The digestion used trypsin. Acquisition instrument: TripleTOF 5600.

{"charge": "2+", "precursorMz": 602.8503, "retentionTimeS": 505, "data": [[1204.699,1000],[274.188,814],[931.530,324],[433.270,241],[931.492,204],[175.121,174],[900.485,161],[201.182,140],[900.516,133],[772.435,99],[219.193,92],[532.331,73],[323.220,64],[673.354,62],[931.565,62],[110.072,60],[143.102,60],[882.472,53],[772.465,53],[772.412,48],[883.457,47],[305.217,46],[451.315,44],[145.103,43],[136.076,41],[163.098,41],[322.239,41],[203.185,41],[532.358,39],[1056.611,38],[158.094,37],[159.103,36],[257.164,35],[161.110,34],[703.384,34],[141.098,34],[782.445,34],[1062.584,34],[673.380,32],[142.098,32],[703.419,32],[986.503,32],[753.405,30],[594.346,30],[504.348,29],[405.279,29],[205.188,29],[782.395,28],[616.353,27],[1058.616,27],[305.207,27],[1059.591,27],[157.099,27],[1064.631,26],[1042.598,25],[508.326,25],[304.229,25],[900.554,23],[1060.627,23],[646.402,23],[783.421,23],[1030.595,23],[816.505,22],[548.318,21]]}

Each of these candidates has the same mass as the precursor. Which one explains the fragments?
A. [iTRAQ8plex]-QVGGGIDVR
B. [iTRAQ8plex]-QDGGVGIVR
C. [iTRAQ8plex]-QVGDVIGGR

[iTRAQ8plex]-QVGGGIDVR, choice A. Matched ions (b and y): 9 for A, 6 for B and 7 for C.

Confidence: 0.98
Peak labels: prec at 1204.699; y2 at 274.188; b7 at 931.530; b1 at 433.270; y1 at 175.121; y8 at 772.435; b2 at 532.331; y7 at 673.354; y1-NH3 at 158.094; y2-NH3 at 257.164; prec-NH3²⁺ at 594.346; a2 at 504.348; a1 at 405.279; y6 at 616.353; b8 at 1030.595